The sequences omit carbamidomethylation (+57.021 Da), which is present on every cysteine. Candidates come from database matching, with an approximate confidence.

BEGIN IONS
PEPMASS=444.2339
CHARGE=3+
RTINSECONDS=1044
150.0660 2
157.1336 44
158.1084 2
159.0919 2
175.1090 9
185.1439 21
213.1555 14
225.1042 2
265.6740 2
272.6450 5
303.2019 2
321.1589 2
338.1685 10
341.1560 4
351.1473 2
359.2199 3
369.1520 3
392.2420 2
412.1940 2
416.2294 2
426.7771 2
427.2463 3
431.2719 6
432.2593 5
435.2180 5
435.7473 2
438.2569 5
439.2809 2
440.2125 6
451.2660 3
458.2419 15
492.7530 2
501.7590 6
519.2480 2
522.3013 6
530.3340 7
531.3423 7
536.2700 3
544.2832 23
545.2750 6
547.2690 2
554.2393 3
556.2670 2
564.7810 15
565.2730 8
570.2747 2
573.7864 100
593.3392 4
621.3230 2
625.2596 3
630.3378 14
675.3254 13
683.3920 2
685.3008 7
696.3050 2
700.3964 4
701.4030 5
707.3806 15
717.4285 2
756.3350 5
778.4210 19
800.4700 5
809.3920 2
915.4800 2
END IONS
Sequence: ALGSSHANAALYR
How sure: 99%
Mass error: +0.7 ppm; Intensity explained: 53%; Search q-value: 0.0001; Source protein: Uncharacterized protein (TGME49_245560, S8G005); Residues: 886-898; Species: Toxoplasma gondii; Neutral mass: 1329.680 Da; Stretches of unproven order: A1-L2, L11-R13
Matched peaks: 451.2660 -> y3 | 522.3013 -> y4 | 593.3392 -> y5 | 707.3806 -> y6 | 778.4210 -> y7 | 915.4800 -> y8 | 458.2419 -> y8++ | 501.7590 -> y9++ | 545.2750 -> y10++ | 573.7864 -> y11++ | 809.3920 -> b9 | 321.1589 -> y2-NH3 | 492.7530 -> y9-H2O++ | 536.2700 -> y10-H2O++ | 564.7810 -> y11-H2O++ | 565.2730 -> y11-NH3++ | 621.3230 -> y12-H2O++ | 570.2747 -> b12-NH3++ | 157.1336 -> a2 | 369.1520 -> int(GSSH)

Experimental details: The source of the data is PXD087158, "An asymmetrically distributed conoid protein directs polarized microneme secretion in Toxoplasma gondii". Material from Toxoplasma gondii ME49 was analysed. The sample was digested using trypsin.